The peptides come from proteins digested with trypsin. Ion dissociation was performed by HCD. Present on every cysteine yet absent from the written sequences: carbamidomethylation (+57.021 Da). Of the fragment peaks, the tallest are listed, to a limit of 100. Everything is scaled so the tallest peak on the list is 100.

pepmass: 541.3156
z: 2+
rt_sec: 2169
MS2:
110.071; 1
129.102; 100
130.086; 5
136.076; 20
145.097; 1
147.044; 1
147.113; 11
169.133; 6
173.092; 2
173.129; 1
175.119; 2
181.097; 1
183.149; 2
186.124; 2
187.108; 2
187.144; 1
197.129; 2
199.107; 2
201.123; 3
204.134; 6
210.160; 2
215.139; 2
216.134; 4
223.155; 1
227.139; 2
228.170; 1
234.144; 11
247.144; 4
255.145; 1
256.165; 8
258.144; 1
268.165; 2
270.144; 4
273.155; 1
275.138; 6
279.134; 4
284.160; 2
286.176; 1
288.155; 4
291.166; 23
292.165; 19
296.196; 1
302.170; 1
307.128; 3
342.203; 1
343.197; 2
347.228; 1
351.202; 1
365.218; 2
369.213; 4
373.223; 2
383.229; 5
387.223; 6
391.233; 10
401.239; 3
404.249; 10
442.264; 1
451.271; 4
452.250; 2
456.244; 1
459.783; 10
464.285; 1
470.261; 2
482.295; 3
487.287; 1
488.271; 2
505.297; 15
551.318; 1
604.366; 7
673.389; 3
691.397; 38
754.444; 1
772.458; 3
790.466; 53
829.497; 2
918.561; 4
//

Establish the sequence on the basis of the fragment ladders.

Since the precursor at m/z 541.3156 has charge 2+, its neutral mass is 1080.617 Da.

For the y series, read from the C-terminus and start from water plus a proton (19.018):
y1 147.113: +128.095 = K
y2 204.134: +57.021 = G
y3 291.166: +87.032 = S
y4 404.249: +113.083 = L/I
y5 505.297: +101.048 = T
y6 604.366: +99.069 = V
y7 691.397: +87.031 = S
y8 790.466: +99.069 = V
y9 918.561: +128.095 = K
Whole peptide (MH+) minus the last y ion: 163.06 = Y

From the N-terminus, the b series, with one proton (1.007) as its origin:
b2 292.165: +291.158 = maybe K + Y; order not shown
b3 391.233: +99.068 = V

The assignment is YKVSVTLSGK, and calculation gives its mass as 1080.618 Da. The ladders do not distinguish L from I.

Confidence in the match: 0.99
Ions assigned:
  129.102 y1-H2O
  130.086 y1-NH3
  136.076 imm Y
  147.113 y1
  173.129 VT-CO internal
  186.124 y2-H2O
  187.108 y2-NH3
  187.144 TL-CO internal
  197.129 TL-H2O internal
  201.123 VT internal
  204.134 y2
  215.139 TL internal
  228.170 KV internal
  258.144 LSG internal
  268.165 VSV-H2O internal
  270.144 SVT-H2O internal
  273.155 y3-H2O
  275.138 b2-NH3
  284.160 TLS-H2O internal
  286.176 VSV internal
  288.155 SVT internal
  291.166 y3
  292.165 b2
  302.170 TLS internal
  373.223 b3-H2O
  387.223 y4-NH3
  391.233 b3
  401.239 SVTL internal
  404.249 y4
  451.271 y9-NH3(2+)
  459.783 y9(2+)
  487.287 y5-H2O
  488.271 y5-NH3
  505.297 y5
  604.366 y6
  673.389 y7-H2O
  691.397 y7
  772.458 y8-H2O
  790.466 y8
  918.561 y9